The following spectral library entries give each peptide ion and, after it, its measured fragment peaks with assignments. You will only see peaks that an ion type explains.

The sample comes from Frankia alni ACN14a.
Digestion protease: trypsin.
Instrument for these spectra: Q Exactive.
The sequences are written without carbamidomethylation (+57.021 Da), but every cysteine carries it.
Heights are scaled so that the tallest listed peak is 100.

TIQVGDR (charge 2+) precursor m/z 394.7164
<peaks>
[574.294, 31] y5
[557.270, 11] y5-NH3
[556.285, 6] y5-H2O
[446.235, 15] y4
[347.167, 14] y3
[278.645, 14] y5-H2O 2+
[215.139, 11] b2
[187.144, 100] a2
[175.119, 30] y1
[158.092, 5] y1-NH3
[157.108, 3] y1-H2O
[112.087, 6] immonium R-NH3
[101.071, 15] immonium Q
[86.097, 25] immonium L/I
[84.045, 5] immonium Q-NH3
[74.061, 9] a1
[72.081, 5] immonium V
</peaks>
Probability: 0.99

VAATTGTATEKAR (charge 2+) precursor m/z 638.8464
<peaks>
[1106.576, 15] y11
[1035.541, 43] y10
[934.491, 70] y9
[833.449, 100] y8
[604.337, 14] y5
[589.306, 18] y12 2+
[553.792, 18] y11 2+
[518.277, 20] y10 2+
[467.751, 15] y9 2+
[242.149, 20] b3
[173.093, 15] internal AT
[171.113, 91] b2
[143.118, 46] a2
</peaks>
Probability: 0.99

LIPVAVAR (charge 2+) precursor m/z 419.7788
<peaks>
[612.383, 67] y6
[515.331, 38] y5
[416.261, 100] y4
[367.233, 3] internal PVAV
[345.225, 9] y3
[306.695, 96] y6 2+
[268.166, 10] internal PVA
[246.156, 6] y2
[229.130, 4] y2-NH3
[227.175, 12] b2
[199.181, 81] a2
[197.129, 35] internal PV
[175.119, 21] y1
[169.134, 79] internal PV-CO
[86.097, 85] immonium L/I
[72.082, 22] immonium V
[70.066, 69] immonium P
</peaks>
Probability: 0.99

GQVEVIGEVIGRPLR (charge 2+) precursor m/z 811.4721
<peaks>
[1447.823, 23] b14
[1419.841, 18] y13-NH3
[1320.765, 19] y12-NH3
[1237.692, 28] b12
[1221.666, 33] b12-NH3 M+1
[1220.661, 31] b12-NH3
[1219.672, 27] b12-H2O
[1191.733, 17] y11-NH3
[1092.653, 49] y10-NH3
[996.601, 44] y9
[979.570, 64] y9-NH3
[802.972, 21] precursor-H2O 2+ M+1
[802.465, 18] precursor-H2O 2+
[718.933, 30] y13 2+
[694.437, 16] y6-NH3
[669.403, 22] y12 2+
[604.879, 62] y11 2+
[581.350, 25] y5-NH3
[513.264, 34] b5
[414.197, 54] b4
[385.256, 53] y3
[285.156, 53] b3
[229.119, 25] internal VE
[186.087, 100] b2
[175.119, 90] y1
[171.113, 22] internal IG
[169.061, 17] b2-NH3
</peaks>
Probability: 0.99

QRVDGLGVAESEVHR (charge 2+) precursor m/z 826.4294
<peaks>
[1477.736, 8] b14
[1367.682, 6] y13
[1340.690, 2] b13
[1241.616, 5] b12
[1153.600, 35] y11
[1025.545, 3] b10
[983.489, 6] y9
[817.920, 100] precursor-NH3 2+
[817.427, 55] precursor-H2O 2+
[762.411, 2] y14 2+
[756.353, 2] y6
[627.323, 9] y5
[621.306, 2] b12 2+
[499.263, 34] b4
[482.233, 2] b4-NH3
[411.246, 8] y3
[312.177, 2] y2
[285.166, 2] b2
[268.140, 5] b2-NH3
[175.119, 27] y1
</peaks>
Probability: 0.99